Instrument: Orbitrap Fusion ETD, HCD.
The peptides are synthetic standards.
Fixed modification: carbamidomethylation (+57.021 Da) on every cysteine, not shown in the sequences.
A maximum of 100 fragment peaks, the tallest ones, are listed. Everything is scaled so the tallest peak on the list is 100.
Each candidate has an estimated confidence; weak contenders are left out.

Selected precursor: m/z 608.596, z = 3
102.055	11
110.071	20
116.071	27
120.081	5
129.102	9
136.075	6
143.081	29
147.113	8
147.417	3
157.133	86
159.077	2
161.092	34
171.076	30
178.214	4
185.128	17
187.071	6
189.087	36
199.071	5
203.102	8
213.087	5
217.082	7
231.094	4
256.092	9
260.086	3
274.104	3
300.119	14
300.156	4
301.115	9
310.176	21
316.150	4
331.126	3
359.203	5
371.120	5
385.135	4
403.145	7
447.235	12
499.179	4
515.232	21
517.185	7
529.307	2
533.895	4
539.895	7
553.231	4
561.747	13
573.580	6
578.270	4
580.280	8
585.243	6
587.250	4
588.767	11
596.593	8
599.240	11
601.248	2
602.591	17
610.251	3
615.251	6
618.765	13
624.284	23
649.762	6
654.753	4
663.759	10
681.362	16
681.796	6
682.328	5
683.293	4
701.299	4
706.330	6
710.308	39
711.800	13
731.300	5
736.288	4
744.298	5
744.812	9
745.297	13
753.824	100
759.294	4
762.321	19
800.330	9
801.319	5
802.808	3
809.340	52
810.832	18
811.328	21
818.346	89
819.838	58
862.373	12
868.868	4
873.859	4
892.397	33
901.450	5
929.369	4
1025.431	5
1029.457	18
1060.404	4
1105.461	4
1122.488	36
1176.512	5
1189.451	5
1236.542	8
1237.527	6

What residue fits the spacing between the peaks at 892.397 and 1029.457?
Measured gap 137.060 versus residue mass 137.059: a match to histidine (H).

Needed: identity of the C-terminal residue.
That is lysine (K).

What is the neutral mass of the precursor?
1822.766 Da. Working: subtract the proton mass 1.00728 from the m/z, then multiply by 3.

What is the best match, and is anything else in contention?
STESGDAFHGEQMHYK
Posterior probability: 99%

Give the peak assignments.
y1 147.113
y2 310.176
y3 447.235
y4 578.270
y5 706.330
y7 892.397
y8 1029.457
y8 2+ 515.232
y9 2+ 588.767
y10 2+ 624.284
y11 2+ 681.796
y12 2+ 710.308
y13 2+ 753.824
y14 2+ 818.346
y15 2+ 868.868
b2 189.087
y1-H2O 129.102
y12-H2O 2+ 701.299
y13-H2O 2+ 744.812
y14-H2O 2+ 809.340
b2-H2O 171.076
b3-H2O 300.119
a2 161.092
prec-H2O 3+ 602.591
int. DA-CO 159.077
int. DA 187.071
int. ES-H2O 199.071
int. TE-CO 203.102
int. TE-H2O 213.087
int. ES 217.082
int. TE 231.094
int. ESG-H2O 256.092
int. SGD 260.086
int. ESG 274.104
int. SGDA 331.126
immonium E 102.055
immonium H 110.071
immonium F 120.081
immonium Y 136.075

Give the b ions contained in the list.
b2.

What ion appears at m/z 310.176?
Peak at m/z 310.176, assigned y2: the last 2 residues (YK), charge 1+.

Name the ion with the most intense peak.
m/z 753.824 is due to y13 2+, that is, the last 13 residues (SGDAFHGEQMHYK), charge 2+.

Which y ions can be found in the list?
y1, y2, y3, y4, y5, y7, y8, y9, y10, y11, y12, y13, y14 and y15.